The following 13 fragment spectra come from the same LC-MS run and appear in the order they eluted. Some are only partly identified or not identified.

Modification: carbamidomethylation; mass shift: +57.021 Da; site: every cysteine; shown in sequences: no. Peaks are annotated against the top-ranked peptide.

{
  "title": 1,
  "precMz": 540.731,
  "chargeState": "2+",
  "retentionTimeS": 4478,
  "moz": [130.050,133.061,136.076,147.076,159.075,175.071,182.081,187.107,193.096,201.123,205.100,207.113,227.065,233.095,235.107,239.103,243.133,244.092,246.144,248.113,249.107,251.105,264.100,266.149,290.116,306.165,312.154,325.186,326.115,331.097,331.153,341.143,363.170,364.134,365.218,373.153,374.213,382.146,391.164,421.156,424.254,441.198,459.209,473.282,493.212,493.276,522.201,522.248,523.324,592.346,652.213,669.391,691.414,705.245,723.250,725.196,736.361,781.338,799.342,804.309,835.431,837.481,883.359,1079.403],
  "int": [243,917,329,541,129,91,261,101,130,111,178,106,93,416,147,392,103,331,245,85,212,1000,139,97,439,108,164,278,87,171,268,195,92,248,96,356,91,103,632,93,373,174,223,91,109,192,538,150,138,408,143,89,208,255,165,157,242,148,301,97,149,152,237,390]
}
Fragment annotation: y1 (133.061), y2 (264.100), y4 (493.212), b4 (459.209), b3-H2O (312.154), b4-H2O (441.198), b7-H2O (799.342)
Ranking:
  ESLEEQTMN (leaning)

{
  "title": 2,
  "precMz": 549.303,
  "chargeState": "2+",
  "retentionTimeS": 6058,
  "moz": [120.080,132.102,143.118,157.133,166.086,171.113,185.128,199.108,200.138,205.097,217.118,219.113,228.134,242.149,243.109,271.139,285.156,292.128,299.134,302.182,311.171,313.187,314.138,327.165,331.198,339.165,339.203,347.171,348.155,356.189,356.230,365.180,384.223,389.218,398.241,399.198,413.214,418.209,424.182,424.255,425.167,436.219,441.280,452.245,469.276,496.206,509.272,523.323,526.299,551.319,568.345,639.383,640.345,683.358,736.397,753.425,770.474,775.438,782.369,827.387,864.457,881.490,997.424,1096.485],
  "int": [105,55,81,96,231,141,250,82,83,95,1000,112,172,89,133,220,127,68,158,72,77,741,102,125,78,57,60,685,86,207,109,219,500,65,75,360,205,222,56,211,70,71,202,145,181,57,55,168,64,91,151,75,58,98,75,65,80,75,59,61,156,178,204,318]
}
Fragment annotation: y2 (217.118), b3 (242.149), b4 (356.189), b5 (469.276), b6 (568.345), b7 (639.383), b8 (753.425), b9 (881.490), y2-H2O (199.108), y3-H2O (327.165), b4-NH3 (339.165), b5-NH3 (452.245), b6-NH3 (551.319), b8-NH3 (736.397), b9-NH3 (864.457), a5 (441.280), int GLN (285.156), int GLNI (398.241), int VANQ (413.214)
Ranking:
  AGLNIVANQPT (confident)
Modified residues: none

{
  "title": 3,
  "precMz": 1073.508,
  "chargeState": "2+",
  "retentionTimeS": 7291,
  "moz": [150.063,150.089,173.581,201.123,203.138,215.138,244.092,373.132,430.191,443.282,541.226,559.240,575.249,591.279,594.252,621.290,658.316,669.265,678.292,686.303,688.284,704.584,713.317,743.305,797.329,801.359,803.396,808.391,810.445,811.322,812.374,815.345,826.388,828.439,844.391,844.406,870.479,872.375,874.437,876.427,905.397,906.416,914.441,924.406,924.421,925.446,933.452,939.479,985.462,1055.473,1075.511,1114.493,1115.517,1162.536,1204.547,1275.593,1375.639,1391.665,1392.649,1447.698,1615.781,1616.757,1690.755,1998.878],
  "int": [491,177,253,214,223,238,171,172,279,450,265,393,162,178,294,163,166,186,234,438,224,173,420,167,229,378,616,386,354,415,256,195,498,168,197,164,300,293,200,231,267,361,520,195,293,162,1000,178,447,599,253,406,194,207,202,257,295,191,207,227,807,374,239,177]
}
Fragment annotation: y2 (203.138), y9 (876.427), y10 (933.452), b6 (686.303), b7 (815.345), b8 (872.375), b9 (985.462), b10 (1114.493), b6-NH3 (669.265), b7-H2O (797.329), a2 (215.138)
Ranking:
  ELNEEAEGIEVGPSTTDATLA (fairly confident)
Modified residues: none

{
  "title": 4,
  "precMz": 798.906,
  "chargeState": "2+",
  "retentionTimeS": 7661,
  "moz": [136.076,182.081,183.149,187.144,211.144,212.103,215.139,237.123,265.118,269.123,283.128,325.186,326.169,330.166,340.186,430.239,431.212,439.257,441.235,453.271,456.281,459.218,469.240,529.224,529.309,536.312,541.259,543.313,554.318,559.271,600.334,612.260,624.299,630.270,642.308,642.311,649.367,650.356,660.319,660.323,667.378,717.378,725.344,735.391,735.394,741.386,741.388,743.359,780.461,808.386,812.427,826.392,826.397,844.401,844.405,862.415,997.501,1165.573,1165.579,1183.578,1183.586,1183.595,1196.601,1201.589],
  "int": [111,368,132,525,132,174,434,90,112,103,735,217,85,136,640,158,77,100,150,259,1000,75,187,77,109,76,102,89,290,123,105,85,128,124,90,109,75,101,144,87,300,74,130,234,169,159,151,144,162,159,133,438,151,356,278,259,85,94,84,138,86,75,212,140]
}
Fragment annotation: y1 (182.081), y2 (283.128), y6 (735.391), b2 (215.139), b3 (330.166), b4 (431.212), b5 (559.271), b6 (660.319), b8 (862.415), b11 (1201.589), y2-H2O (265.118), y6-H2O (717.378), b5-H2O (541.259), b6-H2O (642.308), b7-H2O (743.359), b8-H2O (844.405), b11-H2O (1183.586), a2 (187.144), int PIE (340.186), int TPIE (441.235), int PIEI (453.271), int PIEIT (554.318), immonium Y (136.076)
Ranking:
  TIDTQTTTPIEITY (confident)
Modified residues: none

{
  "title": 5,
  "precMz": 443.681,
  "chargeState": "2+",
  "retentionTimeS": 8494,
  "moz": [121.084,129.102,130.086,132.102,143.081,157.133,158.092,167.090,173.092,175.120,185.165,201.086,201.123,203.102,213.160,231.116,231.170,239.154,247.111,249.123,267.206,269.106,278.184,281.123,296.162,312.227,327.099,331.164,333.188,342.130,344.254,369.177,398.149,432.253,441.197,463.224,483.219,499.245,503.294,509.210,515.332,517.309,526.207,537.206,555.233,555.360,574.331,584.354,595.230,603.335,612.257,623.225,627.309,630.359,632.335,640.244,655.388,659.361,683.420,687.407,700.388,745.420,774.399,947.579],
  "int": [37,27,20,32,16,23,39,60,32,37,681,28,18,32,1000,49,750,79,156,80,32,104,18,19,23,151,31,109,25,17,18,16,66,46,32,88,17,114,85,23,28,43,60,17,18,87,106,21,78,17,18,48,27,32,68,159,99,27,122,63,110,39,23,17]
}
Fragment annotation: y2 (247.111), b2 (269.106), b3 (398.149), b4 (526.207), b5 (640.244), b5-NH3 (623.225), a5 (612.257)
Ranking:
  MHEQNPM (tentative)

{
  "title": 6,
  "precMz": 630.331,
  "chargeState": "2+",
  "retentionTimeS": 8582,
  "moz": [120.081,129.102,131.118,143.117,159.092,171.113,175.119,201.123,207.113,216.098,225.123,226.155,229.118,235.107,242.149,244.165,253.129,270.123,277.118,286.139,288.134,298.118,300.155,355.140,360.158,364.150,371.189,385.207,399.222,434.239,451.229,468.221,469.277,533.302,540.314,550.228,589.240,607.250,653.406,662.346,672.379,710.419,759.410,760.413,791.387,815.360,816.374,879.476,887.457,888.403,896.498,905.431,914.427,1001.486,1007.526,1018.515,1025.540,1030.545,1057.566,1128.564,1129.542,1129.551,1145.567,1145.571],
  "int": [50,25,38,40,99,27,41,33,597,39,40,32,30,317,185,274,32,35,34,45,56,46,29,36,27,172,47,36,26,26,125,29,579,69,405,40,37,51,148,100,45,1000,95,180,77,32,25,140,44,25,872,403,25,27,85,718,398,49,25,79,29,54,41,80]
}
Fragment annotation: y2 (244.165), y4 (469.277), y5 (540.314), y7 (710.419), y8 (896.498), y9 (1025.540), b2 (235.107), b3 (364.150), b4 (550.228), b5 (607.250), y1-H2O (129.102), y2-H2O (226.155), y8-NH3 (879.476), y9-H2O (1007.526), b5-H2O (589.240), a2 (207.113), int GL-CO (143.117), int GL (171.113), int GLA (242.149), int FE (277.118), immonium F (120.081), immonium W (159.092)
Ranking:
  SFEWGLAPQPK (fairly confident)
Modified residues: none

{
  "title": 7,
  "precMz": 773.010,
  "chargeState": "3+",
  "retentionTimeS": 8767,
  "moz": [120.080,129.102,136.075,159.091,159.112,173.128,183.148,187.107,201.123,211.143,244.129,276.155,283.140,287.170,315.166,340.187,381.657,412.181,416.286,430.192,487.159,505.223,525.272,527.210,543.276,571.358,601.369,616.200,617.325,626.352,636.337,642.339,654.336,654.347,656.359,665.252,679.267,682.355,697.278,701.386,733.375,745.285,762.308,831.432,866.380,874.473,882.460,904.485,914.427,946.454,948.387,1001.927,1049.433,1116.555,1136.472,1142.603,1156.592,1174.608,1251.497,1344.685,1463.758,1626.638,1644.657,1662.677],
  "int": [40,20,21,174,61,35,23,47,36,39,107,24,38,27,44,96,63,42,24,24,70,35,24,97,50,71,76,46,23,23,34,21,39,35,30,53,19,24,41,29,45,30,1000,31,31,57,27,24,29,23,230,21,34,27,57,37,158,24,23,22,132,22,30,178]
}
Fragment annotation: y2 (276.155), y4 (505.223), y5 (665.252), y6 (762.308), y6++ (381.657), y7 (948.387), y8 (1049.433), y6-NH3 (745.285), a2 (129.102), int PL-CO (183.148), int PL (211.143), int PLE (340.187), int PCND (487.159), int PCNDE (616.200), immonium W (159.091)
Ranking:
  VGVPLEEGQEDDTWPCNDEK (fairly confident)
Modified residues: only the fixed ones

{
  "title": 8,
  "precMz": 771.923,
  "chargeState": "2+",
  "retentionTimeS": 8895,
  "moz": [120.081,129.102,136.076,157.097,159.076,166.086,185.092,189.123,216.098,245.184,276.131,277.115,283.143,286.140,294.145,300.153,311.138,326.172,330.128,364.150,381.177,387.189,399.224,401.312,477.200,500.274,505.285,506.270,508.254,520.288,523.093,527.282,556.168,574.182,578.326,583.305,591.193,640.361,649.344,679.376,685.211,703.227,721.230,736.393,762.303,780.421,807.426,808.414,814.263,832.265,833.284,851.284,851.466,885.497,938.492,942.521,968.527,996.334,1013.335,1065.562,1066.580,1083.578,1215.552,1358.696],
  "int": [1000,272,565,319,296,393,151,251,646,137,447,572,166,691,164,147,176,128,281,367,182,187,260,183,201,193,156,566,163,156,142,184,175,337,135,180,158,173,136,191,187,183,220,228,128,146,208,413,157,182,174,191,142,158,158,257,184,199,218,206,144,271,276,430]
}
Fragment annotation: y2 (189.123), y10 (885.497), y11 (942.521), b2 (157.097), b3 (286.140), b4 (399.224), b5 (500.274), b12 (1083.578), b6-H2O (583.305), b12-H2O (1065.562), a2 (129.102)
Ranking:
  GVEITTGPLGTGIASAV (leaning)
  GVELTTGPLGTGLASAV (doubtful)

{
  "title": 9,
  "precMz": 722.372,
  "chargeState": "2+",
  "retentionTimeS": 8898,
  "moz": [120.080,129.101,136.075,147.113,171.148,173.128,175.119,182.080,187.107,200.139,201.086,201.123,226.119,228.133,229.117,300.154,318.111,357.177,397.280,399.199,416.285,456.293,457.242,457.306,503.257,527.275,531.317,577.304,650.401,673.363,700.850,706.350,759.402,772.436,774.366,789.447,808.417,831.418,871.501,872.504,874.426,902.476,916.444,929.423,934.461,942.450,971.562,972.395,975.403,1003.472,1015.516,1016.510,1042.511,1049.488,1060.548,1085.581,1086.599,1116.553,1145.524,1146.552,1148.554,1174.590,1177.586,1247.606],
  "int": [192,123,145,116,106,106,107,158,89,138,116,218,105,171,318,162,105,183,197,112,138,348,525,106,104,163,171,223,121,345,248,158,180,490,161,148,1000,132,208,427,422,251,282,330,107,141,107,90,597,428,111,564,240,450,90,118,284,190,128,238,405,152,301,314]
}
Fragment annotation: y5 (503.257), y7 (673.363), y8 (772.436), y9 (871.501), y11 (1085.581)
Ranking:
  DSGVDVVVGLRPGSS (tentative)

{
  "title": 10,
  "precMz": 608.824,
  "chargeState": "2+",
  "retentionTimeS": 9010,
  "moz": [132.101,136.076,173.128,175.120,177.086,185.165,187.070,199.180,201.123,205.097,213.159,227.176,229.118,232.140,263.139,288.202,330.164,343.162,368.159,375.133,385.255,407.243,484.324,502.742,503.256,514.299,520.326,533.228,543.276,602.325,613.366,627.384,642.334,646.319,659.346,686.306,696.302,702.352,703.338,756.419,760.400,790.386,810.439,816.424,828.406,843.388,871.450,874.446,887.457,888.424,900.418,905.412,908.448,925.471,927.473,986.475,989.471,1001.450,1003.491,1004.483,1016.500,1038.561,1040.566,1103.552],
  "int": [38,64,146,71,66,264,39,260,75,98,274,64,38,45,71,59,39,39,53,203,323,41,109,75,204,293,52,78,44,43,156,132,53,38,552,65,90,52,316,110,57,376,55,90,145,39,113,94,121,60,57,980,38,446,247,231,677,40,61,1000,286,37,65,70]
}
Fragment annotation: y1 (175.120), y2 (288.202), y3 (385.255), y4 (484.324), y5 (613.366), y6 (760.400), y7 (874.446), y8 (989.471), b2 (227.176), y8-CH4SO (925.471), y9-CH4SO (1038.561), a2 (199.180)
Ranking:
  LIDNM(ox)EVPLR with an M+1 precursor (confident)
Modified residues: oxidation on M5

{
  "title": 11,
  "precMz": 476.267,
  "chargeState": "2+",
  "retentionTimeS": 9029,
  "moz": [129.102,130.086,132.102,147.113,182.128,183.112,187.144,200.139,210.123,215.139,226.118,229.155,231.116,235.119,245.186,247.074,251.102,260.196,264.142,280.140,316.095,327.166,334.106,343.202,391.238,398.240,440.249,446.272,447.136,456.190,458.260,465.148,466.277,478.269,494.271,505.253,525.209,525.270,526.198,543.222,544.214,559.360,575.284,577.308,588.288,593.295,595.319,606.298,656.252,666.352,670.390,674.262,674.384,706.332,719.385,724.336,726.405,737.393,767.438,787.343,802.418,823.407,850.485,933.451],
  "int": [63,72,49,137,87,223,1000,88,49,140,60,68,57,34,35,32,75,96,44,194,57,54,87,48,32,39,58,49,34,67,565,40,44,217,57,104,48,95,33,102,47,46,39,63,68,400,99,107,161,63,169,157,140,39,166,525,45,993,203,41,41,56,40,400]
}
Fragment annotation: y1 (132.102), y5 (458.260), y6 (595.319), y7 (666.352), y8 (737.393), y9 (850.485), b2 (215.139), b5 (494.271), b8 (719.385), y5-H2O (440.249), y6-H2O (577.308), b9-H2O (802.418), a2 (187.144), a5 (466.277), int PGA (226.118), int AAH (280.140), int PGAT (327.166)
Ranking:
  TIAAHPGATL (confident)
Modified residues: none

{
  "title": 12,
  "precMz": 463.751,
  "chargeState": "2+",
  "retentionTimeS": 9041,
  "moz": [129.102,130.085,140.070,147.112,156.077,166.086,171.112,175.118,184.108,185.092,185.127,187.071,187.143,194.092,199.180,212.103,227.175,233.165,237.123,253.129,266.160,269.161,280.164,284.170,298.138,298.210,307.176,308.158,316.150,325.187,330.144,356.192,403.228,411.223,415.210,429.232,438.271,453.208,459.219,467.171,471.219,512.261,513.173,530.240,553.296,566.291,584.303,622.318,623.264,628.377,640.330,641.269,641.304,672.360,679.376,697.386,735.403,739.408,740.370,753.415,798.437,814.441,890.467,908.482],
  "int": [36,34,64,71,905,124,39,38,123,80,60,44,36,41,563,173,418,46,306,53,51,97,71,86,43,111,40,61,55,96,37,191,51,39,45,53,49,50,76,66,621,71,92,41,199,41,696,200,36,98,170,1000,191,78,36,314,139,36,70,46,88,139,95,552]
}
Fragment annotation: y1 (156.077), y2 (269.161), y3 (356.192), y4 (471.219), y5 (584.303), y6 (697.386), y7 (798.437), y4-H2O (453.208), y5-H2O (566.291), y6-H2O (679.376), b2-H2O (212.103), b3-H2O (325.187), b4-H2O (438.271), b5-H2O (553.296), b6-H2O (640.330), b7-H2O (753.415), int II-CO (199.180), int II (227.175), int IDS-H2O (298.138), int IDS (316.150), int IIDS (429.232)
Ranking:
  QTIIDSLH (confident)
Modified residues: none

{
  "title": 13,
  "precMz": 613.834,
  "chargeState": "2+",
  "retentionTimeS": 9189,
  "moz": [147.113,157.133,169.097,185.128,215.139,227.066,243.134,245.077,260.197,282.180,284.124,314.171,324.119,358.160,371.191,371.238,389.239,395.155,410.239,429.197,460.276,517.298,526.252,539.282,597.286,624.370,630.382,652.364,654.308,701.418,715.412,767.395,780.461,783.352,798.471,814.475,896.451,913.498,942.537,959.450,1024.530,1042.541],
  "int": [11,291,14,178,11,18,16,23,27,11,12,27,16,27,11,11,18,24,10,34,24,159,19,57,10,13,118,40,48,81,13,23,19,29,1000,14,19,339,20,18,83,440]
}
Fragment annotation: y1 (147.113), y2 (260.197), y3 (389.239), y4 (460.276), y5 (517.298), y6 (630.382), y7 (701.418), y8 (798.471), y9 (913.498), y10 (1042.541), b2 (185.128), b3 (314.171), b4 (429.197), b5 (526.252), b6 (597.286), b8 (767.395), y8-H2O (780.461), y10-H2O (1024.530), a2 (157.133), int PA (169.097), int LE-CO (215.139), int ED-H2O (227.066), int LE (243.134), int ED (245.077), int PAL (282.180), int DPA (284.124), int LED (358.160), int LGAE (371.191), int PALGA (410.239), int PALGAE (539.282)
Ranking:
  ALEDPALGAELK (confident)
Modified residues: none

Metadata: The sample originates from Schaalia odontolytica. The sample: material: cell wall; medium: brain heart infusion (BHI) broth; time: 24 h growth; extract: mutanolysin-released cell wall proteins. The digest was prepared with trypsin. Note that the instrument was Orbitrap Fusion.